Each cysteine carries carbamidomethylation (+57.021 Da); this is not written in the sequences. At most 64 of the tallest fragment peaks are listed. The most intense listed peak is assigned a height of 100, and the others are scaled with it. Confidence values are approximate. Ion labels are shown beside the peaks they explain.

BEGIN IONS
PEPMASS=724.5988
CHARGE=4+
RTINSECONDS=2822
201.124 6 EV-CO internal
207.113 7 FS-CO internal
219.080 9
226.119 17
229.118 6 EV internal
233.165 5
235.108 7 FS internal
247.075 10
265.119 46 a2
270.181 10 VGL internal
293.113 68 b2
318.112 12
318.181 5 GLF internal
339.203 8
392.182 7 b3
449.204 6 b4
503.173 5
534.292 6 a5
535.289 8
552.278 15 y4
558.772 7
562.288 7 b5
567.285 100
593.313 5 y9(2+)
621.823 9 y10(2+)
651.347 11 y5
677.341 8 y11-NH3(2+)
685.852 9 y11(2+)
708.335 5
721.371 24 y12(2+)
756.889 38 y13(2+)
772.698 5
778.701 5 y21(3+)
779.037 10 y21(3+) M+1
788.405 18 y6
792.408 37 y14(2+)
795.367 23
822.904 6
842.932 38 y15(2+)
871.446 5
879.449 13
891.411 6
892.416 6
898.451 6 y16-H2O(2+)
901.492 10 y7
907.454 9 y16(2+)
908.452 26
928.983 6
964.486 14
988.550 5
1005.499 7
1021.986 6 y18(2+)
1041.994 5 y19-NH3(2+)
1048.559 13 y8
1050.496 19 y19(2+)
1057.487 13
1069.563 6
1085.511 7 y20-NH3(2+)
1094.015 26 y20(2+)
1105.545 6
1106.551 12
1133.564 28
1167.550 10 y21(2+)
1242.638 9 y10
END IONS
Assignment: YEVGLFSGDNETAAAQGHFIHVYVDR (99%)
Elemental formula: C130H187N35O41 | Monoisotopic mass: 2894.3624 Da | Precursor error: +1.3 ppm | Matched intensity: 58% | Source protein: Acyl-CoA thioesterase (H16_A1384, Q0KBV1) | Position in protein: 97-122 | Protein's organism: Cupriavidus necator | Order not shown by the fragments: Y1-E2, D9-N10, Y23-R26

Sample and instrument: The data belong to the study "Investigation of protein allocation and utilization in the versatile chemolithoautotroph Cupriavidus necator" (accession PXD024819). The biological source of the sample is Cupriavidus necator H16. The sample: strain: H16 (DSM 428); genome: GCA_000009285.2; material: whole cells; setting: chemostat steady state; medium: minimal medium, ammonium limitation (fructose carbon source); dilution rate: 0.25 per hour. enzyme=trypsin. Instrument used: Q Exactive HF. Fragmentation used: HCD.